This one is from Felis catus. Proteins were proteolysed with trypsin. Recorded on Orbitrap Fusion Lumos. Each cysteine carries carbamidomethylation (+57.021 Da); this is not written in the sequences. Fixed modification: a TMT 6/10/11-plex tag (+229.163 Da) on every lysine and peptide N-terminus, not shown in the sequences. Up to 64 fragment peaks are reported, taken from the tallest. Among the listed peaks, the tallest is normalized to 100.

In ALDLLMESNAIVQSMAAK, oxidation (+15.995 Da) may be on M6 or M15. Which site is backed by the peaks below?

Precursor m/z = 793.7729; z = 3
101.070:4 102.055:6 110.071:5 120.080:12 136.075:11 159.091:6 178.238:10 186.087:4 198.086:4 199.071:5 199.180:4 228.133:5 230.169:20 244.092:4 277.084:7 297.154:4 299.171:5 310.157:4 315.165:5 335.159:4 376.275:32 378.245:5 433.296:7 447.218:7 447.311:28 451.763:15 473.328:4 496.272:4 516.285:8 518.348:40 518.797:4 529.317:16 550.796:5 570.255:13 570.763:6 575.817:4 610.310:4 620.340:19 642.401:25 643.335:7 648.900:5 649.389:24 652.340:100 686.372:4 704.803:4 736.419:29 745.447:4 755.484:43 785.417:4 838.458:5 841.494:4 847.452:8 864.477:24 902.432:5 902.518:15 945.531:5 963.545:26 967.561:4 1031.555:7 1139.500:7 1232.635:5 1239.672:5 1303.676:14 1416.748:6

The site is M6, and the peptide is written ALDLLM[+15.9949]ESNAIVQSMAAK. On the basis of y_4 at 649.389, y_5 at 736.419 and y_7 at 963.545, the site that fits is M6, not M15.

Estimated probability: 99%
Identified fragments: 101.07 is imm Q | 102.06 is imm E | 186.09 is internal NA | 228.13 is internal VQ | 230.17 is cleaved tag | 277.08 is internal M[+15.9949]E | 297.15 is internal VQS-H2O | 299.17 is internal NAI | 315.17 is internal VQS | 376.28 is y_1 | 447.31 is y_2 | 518.35 is y_3 | 529.32 is b_3 | 642.40 is b_4 | 649.39 is y_4 | 736.42 is y_5 | 755.48 is b_5 | 847.45 is y_6-NH3 | 864.48 is y_6 | 902.52 is b_6 | 945.53 is y_7-H2O | 963.55 is y_7 | 967.56 is b_7-CH4SO | 1031.56 is b_7 | 1232.64 is b_9 | 1239.67 is b_10-CH4SO | 1303.68 is b_10 | 1416.75 is b_11